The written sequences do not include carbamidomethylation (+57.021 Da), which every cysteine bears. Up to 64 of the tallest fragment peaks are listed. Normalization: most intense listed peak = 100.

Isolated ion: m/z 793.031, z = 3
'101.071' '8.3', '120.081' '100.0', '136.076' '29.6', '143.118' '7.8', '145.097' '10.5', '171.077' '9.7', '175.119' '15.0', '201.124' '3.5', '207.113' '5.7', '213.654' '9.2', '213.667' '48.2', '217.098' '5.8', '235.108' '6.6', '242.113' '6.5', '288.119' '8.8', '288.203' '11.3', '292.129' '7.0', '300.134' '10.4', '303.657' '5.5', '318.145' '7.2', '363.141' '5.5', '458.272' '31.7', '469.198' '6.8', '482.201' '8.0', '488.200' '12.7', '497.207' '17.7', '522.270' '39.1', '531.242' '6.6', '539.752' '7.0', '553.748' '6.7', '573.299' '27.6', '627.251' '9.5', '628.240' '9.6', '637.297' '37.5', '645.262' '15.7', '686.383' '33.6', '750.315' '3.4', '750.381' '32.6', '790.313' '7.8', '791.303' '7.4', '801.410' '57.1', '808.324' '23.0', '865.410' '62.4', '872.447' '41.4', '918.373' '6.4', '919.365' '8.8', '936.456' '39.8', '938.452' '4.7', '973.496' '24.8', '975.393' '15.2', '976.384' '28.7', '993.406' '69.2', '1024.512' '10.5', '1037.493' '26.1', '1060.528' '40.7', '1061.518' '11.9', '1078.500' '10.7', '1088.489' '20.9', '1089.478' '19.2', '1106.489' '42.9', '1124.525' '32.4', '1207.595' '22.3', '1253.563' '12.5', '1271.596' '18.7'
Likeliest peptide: QDHTYYQGLFSTADLDSM[+15.9949]LR
Confidence in the match: 99%
Mods: oxidation on M18
Monoisotopic mass: 2376.0692 Da
Intensity explained: 82%
Bonds covered: 13 of 19
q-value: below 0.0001
Measured neutral mass: 2376.071 Da
Order taken from the database: Q1-T4, Q7-G8, T12-A13, S17-M18
Matched peaks:
'101.071' '8.3' (a1), '120.081' '100.0' (Imm-F), '136.076' '29.6' (Imm-Y), '143.118' '7.8' (unassigned), '145.097' '10.5' (unassigned), '171.077' '9.7' (unassigned), '175.119' '15.0' (y1), '201.124' '3.5' (unassigned), '207.113' '5.7' (int(FS-CO)), '213.654' '9.2' (unassigned), '213.667' '48.2' (unassigned), '217.098' '5.8' (int(FS-H2O)), '235.108' '6.6' (int(FS)), '242.113' '6.5' (unassigned), '288.119' '8.8' (int(TAD)), '288.203' '11.3' (y2), '292.129' '7.0' (int(YQ)), '300.134' '10.4' (unassigned), '303.657' '5.5' (unassigned), '318.145' '7.2' (unassigned), '363.141' '5.5' (b3-H2O), '458.272' '31.7' (y4-CH4SO), '469.198' '6.8' (unassigned), '482.201' '8.0' (b4), '488.200' '12.7' (b8-H2O²⁺), '497.207' '17.7' (b8²⁺), '522.270' '39.1' (y4), '531.242' '6.6' (unassigned), '539.752' '7.0' (unassigned), '553.748' '6.7' (b9²⁺), '573.299' '27.6' (y5-CH4SO), '627.251' '9.5' (b5-H2O), '628.240' '9.6' (b5-NH3), '637.297' '37.5' (y5), '645.262' '15.7' (b5), '686.383' '33.6' (y6-CH4SO), '750.315' '3.4' (unassigned), '750.381' '32.6' (y6), '790.313' '7.8' (b6-H2O), '791.303' '7.4' (b6-NH3), '801.410' '57.1' (y7-CH4SO), '808.324' '23.0' (b6), '865.410' '62.4' (y7), '872.447' '41.4' (y8-CH4SO), '918.373' '6.4' (b7-H2O), '919.365' '8.8' (b7-NH3), '936.456' '39.8' (unassigned), '938.452' '4.7' (unassigned), '973.496' '24.8' (y9-CH4SO), '975.393' '15.2' (b8-H2O), '976.384' '28.7' (b8-NH3), '993.406' '69.2' (b8), '1024.512' '10.5' (unassigned), '1037.493' '26.1' (y9), '1060.528' '40.7' (y10-CH4SO), '1061.518' '11.9' (unassigned), '1078.500' '10.7' (a9), '1088.489' '20.9' (b9-H2O), '1089.478' '19.2' (unassigned), '1106.489' '42.9' (b9), '1124.525' '32.4' (y10), '1207.595' '22.3' (y11-CH4SO), '1253.563' '12.5' (b10), '1271.596' '18.7' (y11)

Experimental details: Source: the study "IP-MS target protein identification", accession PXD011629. Conditions of this sample: material: SDS-PAGE gel band of immunoprecipitate; treatment: immunoprecipitation with monoclonal antibody; extract: antibody pull-down, in-gel digest. Proteins were subjected to digestion with trypsin. The peptide ions were fragmented by HCD.